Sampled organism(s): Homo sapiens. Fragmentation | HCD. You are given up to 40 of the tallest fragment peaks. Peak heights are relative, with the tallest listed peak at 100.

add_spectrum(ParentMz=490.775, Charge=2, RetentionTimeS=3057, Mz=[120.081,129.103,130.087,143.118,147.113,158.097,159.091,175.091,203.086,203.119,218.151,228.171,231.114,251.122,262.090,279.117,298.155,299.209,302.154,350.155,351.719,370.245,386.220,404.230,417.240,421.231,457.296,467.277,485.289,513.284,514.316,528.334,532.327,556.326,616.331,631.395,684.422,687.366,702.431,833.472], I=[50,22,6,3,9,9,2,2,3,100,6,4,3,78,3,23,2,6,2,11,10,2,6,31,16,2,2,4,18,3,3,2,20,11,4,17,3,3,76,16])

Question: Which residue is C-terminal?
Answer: Lysine [K].

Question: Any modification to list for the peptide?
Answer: The answer is no.

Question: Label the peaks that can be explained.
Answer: 147.113 y1 +K, 218.151 y2 +A, 404.230 y3 +W, 532.327 y4 +K, 631.395 y5 +V, 702.431 y6 +A, 351.719 y6^2, 833.472 y7 +M, 417.240 y7^2, 279.117 b2 +FM, 350.155 b3 +A, 129.103 y1-H2O, 130.087 y1-NH3, 386.220 y3-H2O, 514.316 y4-H2O, 251.122 a2, 175.091 int(MA-CO), 203.086 int(MA), 228.171 int(VK), 299.209 int(AVK), 302.154 int(MAV), 485.289 int(AVKW), 120.081 imm(F), 159.091 imm(W)

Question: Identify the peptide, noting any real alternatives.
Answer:
1. FMAVKWAK, probability 99%

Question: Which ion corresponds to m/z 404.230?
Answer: m/z 404.230 = y3; the last 3 residues (WAK), charge 1+.

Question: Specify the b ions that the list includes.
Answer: b2 and b3.

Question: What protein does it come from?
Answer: Photoreceptor-specific nuclear receptor (NR2E3, Q9Y5X4), residues 229 to 236.

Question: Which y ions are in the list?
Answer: y1, y2, y3, y4, y5, y6 and y7.